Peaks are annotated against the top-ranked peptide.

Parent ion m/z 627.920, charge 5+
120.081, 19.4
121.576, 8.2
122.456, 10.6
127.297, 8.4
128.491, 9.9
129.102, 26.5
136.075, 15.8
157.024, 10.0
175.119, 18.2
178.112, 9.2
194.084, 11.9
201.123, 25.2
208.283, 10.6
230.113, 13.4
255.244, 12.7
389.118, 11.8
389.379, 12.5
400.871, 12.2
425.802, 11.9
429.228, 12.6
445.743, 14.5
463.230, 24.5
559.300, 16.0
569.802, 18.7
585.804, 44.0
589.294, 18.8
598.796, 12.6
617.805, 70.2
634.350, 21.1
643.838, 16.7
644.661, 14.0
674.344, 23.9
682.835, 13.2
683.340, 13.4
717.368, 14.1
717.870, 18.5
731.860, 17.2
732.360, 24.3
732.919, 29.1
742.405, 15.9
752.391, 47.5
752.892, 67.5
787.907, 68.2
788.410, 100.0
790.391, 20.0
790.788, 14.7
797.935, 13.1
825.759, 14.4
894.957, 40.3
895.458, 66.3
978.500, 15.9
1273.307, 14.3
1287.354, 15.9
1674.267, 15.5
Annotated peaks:
mz,ion
175.12,y1
742.41,y6
589.29,y10++
617.81,y11++
674.34,y12++
731.86,y13++
463.23,b4
429.23,b11+++
752.39,b13++
787.91,b14++
894.96,b16++
585.80,y11-CH4SO++
120.08,imm(F)
732.36,y13++ isotope
752.89,b13++ isotope
788.41,b14++ isotope
895.46,b16++ isotope
Sequence: PIHDKSPRPQEFAAVDLGSNSFHM(+15.99)VIAR, 0.90
Theoretical neutral mass: 3134.5720 Da
Bond coverage: 10 of 27
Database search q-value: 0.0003
Protein match: Exopolyphosphatase (ppx, P0AFL8)
Residues: 2-29
Species: Escherichia coli

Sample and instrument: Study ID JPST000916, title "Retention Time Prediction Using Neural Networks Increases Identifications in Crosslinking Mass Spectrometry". Sample: Escherichia coli. The digestion used trypsin. Spectra were acquired on Q Exactive.